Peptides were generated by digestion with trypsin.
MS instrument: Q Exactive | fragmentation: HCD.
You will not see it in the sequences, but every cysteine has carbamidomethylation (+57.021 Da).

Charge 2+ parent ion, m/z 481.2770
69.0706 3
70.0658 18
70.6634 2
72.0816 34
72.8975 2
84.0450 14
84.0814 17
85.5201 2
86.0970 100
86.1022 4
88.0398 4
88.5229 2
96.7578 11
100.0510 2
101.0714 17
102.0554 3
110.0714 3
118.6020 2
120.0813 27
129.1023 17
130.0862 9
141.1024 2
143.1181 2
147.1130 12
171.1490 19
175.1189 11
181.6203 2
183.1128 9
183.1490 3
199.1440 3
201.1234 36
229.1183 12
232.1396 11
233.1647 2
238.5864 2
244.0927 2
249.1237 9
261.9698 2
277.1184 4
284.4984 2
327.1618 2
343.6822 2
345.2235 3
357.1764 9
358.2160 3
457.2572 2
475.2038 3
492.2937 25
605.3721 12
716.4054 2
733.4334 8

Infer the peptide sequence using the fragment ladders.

Precursor m/z 481.2770, charge 2+, neutral mass 960.539 Da.

y series from the C-terminal end, starting value H2O + H+ (19.018):
y1 175.1189: +156.1011 = R
y2 232.1396: +57.0207 = G
y3 345.2235: +113.0839 = L/I
y4 492.2937: +147.0702 = F
y5 605.3721: +113.0784 = L/I
y6 733.4334: +128.0613 = Q
How far from the last y ion to MH+? 228.11 = a gap (could be D + L/I, or E + V, in either order)

b ladder, starting at 1.007 for a proton, read from the N-terminus:
b2 229.1183: +228.1110 = a gap (could be D + L/I, or E + V, or M + P, in either order)
b3 357.1764: +128.0581 = Q

What the steps support is (228.1110 Da)QLFLGR; they leave the rest open. Mass does not tell L from I, so L stands for either.

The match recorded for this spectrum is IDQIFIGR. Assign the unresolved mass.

228.1110 = ID (calculated 228.111)
Calculated mass 960.539 Da; observed 960.539 Da.

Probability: 99%
Peak identities: {"Q-NH3 immonium": 84.0450, "L/I immonium": 86.0970, "D immonium": 88.0398, "Q immonium": 101.0714, "F immonium": 120.0813, "y1": 175.1189, "a2": 201.1234, "b2": 229.1183, "y2": 232.1396, "internal DQ": 244.0927, "y3": 345.2235, "b3": 357.1764, "y4": 492.2937, "y5": 605.3721, "y6-NH3": 716.4054, "y6": 733.4334}